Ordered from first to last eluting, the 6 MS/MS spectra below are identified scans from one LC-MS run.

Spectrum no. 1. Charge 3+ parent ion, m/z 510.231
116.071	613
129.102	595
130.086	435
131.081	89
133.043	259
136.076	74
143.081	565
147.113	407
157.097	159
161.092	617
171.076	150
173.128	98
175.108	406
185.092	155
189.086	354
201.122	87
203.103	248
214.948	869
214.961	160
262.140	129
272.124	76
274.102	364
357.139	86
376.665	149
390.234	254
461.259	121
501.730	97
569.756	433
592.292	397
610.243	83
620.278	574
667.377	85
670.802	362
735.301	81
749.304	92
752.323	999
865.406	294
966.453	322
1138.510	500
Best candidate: STTTGDTLC(+57.02)SDKDK
Confidence: high
Matched peaks:
116.071	613	?
129.102	595	y1-H2O
130.086	435	y1-NH3
131.081	89	?
133.043	259	imm(C(cam))
136.076	74	?
143.081	565	?
147.113	407	y1
157.097	159	?
161.092	617	a2
171.076	150	b2-H2O
173.128	98	?
175.108	406	TT-CO internal
185.092	155	TT-H2O internal
189.086	354	b2
201.122	87	?
203.103	248	TT internal
214.948	869	?
214.961	160	?
262.140	129	y2
272.124	76	b3-H2O
274.102	364	TGD internal
357.139	86	?
376.665	149	y6 2+
390.234	254	y3
461.259	121	?
501.730	97	?
569.756	433	y10 2+
592.292	397	y5
610.243	83	?
620.278	574	y11 2+
667.377	85	?
670.802	362	y12 2+
735.301	81	y6-NH3
749.304	92	?
752.323	999	y6
865.406	294	y7
966.453	322	y8
1138.510	500	y10

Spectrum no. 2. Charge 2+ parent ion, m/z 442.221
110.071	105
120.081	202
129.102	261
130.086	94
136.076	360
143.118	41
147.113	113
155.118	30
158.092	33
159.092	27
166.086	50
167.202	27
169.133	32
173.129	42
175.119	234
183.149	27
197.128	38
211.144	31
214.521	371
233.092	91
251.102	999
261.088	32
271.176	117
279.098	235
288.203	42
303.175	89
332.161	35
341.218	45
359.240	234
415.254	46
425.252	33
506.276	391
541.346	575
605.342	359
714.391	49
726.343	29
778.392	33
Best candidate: DYVM(+15.99)ALR
Confidence: high
Matched peaks:
110.071	105	?
120.081	202	?
129.102	261	?
130.086	94	?
136.076	360	imm(Y)
143.118	41	?
147.113	113	?
155.118	30	?
158.092	33	y1-NH3
159.092	27	?
166.086	50	?
167.202	27	?
169.133	32	?
173.129	42	?
175.119	234	y1
183.149	27	?
197.128	38	?
211.144	31	?
214.521	371	?
233.092	91	?
251.102	999	a2
261.088	32	b2-H2O
271.176	117	y2-NH3
279.098	235	b2
288.203	42	y2
303.175	89	y5 2+
332.161	35	M(+15.99)AL internal
341.218	45	?
359.240	234	y3
415.254	46	?
425.252	33	?
506.276	391	y4
541.346	575	y5-CH4SO
605.342	359	y5
714.391	49	?
726.343	29	?
778.392	33	?

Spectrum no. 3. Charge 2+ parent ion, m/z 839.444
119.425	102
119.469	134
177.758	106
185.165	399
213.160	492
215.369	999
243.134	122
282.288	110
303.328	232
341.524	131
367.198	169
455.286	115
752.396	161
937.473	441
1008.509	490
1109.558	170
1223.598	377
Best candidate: LVIENTAGQGTNLGYK
Confidence: fairly high
Matched peaks:
119.425	102	?
119.469	134	?
177.758	106	?
185.165	399	a2
213.160	492	b2
215.369	999	?
243.134	122	IE internal
282.288	110	?
303.328	232	?
341.524	131	?
367.198	169	y3
455.286	115	b4
752.396	161	y7
937.473	441	y9
1008.509	490	y10
1109.558	170	y11
1223.598	377	y12

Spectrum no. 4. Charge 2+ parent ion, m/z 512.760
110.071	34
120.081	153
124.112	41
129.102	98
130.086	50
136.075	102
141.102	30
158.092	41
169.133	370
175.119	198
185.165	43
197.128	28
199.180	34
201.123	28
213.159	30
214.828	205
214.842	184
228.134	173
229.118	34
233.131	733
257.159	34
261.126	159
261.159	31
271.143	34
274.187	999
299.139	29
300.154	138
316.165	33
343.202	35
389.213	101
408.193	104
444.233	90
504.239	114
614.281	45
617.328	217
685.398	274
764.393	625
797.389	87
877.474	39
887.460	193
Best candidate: M(+15.99)IFIDDVR
Confidence: high
Matched peaks:
110.071	34	?
120.081	153	imm(F)
124.112	41	?
129.102	98	?
130.086	50	?
136.075	102	?
141.102	30	?
158.092	41	y1-NH3
169.133	370	?
175.119	198	y1
185.165	43	?
197.128	28	b2-CH4SO
199.180	34	?
201.123	28	ID-CO internal
213.159	30	?
214.828	205	?
214.842	184	?
228.134	173	?
229.118	34	ID internal
233.131	733	a2
257.159	34	y2-NH3
261.126	159	b2
261.159	31	IF internal
271.143	34	?
274.187	999	y2
299.139	29	?
300.154	138	?
316.165	33	?
343.202	35	?
389.213	101	y3
408.193	104	b3
444.233	90	?
504.239	114	y4
614.281	45	?
617.328	217	y5
685.398	274	?
764.393	625	y6
797.389	87	?
877.474	39	y7
887.460	193	?

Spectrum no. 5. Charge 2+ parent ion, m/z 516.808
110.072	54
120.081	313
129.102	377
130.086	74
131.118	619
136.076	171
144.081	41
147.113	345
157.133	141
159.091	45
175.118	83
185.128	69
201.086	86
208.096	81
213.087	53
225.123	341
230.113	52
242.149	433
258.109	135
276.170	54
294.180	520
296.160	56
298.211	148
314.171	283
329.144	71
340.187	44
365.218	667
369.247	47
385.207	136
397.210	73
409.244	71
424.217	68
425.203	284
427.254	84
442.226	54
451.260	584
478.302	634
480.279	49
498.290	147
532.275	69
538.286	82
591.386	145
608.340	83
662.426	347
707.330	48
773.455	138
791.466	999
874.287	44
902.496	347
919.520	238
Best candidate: IQEAILAFK
Confidence: high
Matched peaks:
110.072	54	?
120.081	313	imm(F)
129.102	377	y1-H2O
130.086	74	y1-NH3
131.118	619	?
136.076	171	?
144.081	41	?
147.113	345	y1
157.133	141	AI-CO internal
159.091	45	?
175.118	83	?
185.128	69	AI internal
201.086	86	EA internal
208.096	81	?
213.087	53	?
225.123	341	b2-NH3
230.113	52	QE-CO internal
242.149	433	b2
258.109	135	QE internal
276.170	54	y2-H2O
294.180	520	y2
296.160	56	EAI-H2O internal
298.211	148	AIL internal
314.171	283	EAI internal
329.144	71	QEA internal
340.187	44	?
365.218	667	y3
369.247	47	AILA internal
385.207	136	?
397.210	73	?
409.244	71	?
424.217	68	b4-H2O
425.203	284	b4-NH3
427.254	84	EAIL internal
442.226	54	b4
451.260	584	y8-H2O 2+
478.302	634	y4
480.279	49	?
498.290	147	?
532.275	69	?
538.286	82	b5-NH3
591.386	145	y5
608.340	83	?
662.426	347	y6
707.330	48	?
773.455	138	y7-H2O
791.466	999	y7
874.287	44	?
902.496	347	y8-NH3
919.520	238	y8

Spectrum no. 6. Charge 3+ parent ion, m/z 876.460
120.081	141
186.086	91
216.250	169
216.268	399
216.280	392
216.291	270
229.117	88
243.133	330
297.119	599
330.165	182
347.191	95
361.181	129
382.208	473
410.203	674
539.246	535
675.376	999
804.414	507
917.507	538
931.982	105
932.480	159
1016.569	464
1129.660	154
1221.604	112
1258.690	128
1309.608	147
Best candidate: (-17.03)-QNAIELLDLFDNEIVLEPSSTKR
Confidence: fairly high
Matched peaks:
120.081	141	imm(F)
186.086	91	NA internal
216.250	169	?
216.268	399	?
216.280	392	?
216.291	270	?
229.117	88	LD internal
243.133	330	IE internal
297.119	599	b3
330.165	182	?
347.191	95	?
361.181	129	?
382.208	473	a4
410.203	674	b4
539.246	535	b5
675.376	999	y6
804.414	507	y7
917.507	538	y8
931.982	105	y16 2+
932.480	159	y16 2+ 13C
1016.569	464	y9
1129.660	154	y10
1221.604	112	?
1258.690	128	y11
1309.608	147	?

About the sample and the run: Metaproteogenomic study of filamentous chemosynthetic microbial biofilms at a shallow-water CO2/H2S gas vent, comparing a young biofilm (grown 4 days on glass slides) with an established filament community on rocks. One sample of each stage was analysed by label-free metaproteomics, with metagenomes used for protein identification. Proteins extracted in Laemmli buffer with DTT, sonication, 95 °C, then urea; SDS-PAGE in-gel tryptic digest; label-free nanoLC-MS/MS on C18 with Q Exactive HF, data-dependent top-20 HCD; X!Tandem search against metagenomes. Sample details: organism: microbial mat metagenome (Epsilon- and Gammaproteobacteria); material: filamentous microbial biofilm; setting: shallow-water marine gas vent, about 3 m depth; extract: total protein, Laemmli buffer and urea, in-gel trypsin digest; method: label-free nanoLC-MS/MS, C18, Q Exactive HF, data-dependent acquisition. The proteins had been digested by trypsin.